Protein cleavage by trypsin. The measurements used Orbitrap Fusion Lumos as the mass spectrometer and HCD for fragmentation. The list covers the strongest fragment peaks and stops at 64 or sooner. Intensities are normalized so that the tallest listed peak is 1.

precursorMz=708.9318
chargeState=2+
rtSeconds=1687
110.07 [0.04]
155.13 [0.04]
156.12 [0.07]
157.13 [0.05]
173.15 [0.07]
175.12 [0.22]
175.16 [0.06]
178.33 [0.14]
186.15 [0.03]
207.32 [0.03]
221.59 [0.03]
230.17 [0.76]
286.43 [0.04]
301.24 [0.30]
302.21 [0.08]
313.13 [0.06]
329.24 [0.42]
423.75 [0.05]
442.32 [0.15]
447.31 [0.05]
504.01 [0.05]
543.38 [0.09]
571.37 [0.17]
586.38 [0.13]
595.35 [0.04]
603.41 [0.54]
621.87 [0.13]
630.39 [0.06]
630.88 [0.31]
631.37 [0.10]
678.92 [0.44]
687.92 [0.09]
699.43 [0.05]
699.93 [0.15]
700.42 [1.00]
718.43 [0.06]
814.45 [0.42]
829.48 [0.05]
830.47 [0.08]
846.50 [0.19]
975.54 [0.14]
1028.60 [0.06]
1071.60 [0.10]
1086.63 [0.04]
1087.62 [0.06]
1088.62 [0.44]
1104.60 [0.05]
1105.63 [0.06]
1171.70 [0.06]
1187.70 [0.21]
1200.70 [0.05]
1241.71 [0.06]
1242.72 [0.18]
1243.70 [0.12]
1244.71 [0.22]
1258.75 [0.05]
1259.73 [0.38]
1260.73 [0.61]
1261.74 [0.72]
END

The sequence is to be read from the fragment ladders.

The precursor has m/z 708.9318 and charge 2+, which gives a neutral mass of 1415.849 Da.

y series from the C-terminal end, starting value H2O + H+ (19.018):
y1 175.12: +156.10 = R
y3 603.41: +428.29 = perhaps A + K(+229.16) (order unknown)
y4 718.43: +115.02 = D
y5 846.50: +128.07 = Q
y6 975.54: +129.04 = E
y7 1088.62: +113.08 = L/I
Final y -> MH+: 328.24 = V with the terminal +229.16

Reading from the N-terminal end, the b series starts at a proton (1.007):
b1 329.24: +328.23 = V with the terminal +229.16
b2 442.32: +113.08 = L/I
b3 571.37: +129.05 = E
b4 699.43: +128.06 = Q
b5 814.45: +115.02 = D
b6 1171.70: +357.25 = K(+229.16)
Going from the last b ion to the whole peptide (MH+ minus water): 227.15 = perhaps A + R, or L/I + N, or Q + V (order unknown)

From b 1171.70, y 175.12 and the neutral mass: 71.04 = A

We match the spectrum to [TMT6plex]-VLEQDK[TMT6plex]AR, calculated mass 1415.850 Da. Telling L from I takes more than these masses.

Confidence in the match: 99%
Annotation:
* 175.12 = y1
* 230.17 = cleaved tag
* 301.24 = a1
* 329.24 = b1
* 423.75 = y5²⁺
* 442.32 = b2
* 571.37 = b3
* 586.38 = y3-NH3
* 603.41 = y3
* 699.43 = b4
* 699.93 = parent-H2O²⁺
* 700.42 = parent-NH3²⁺
* 718.43 = y4
* 814.45 = b5
* 829.48 = y5-NH3
* 846.50 = y5
* 975.54 = y6
* 1071.60 = y7-NH3
* 1088.62 = y7
* 1171.70 = b6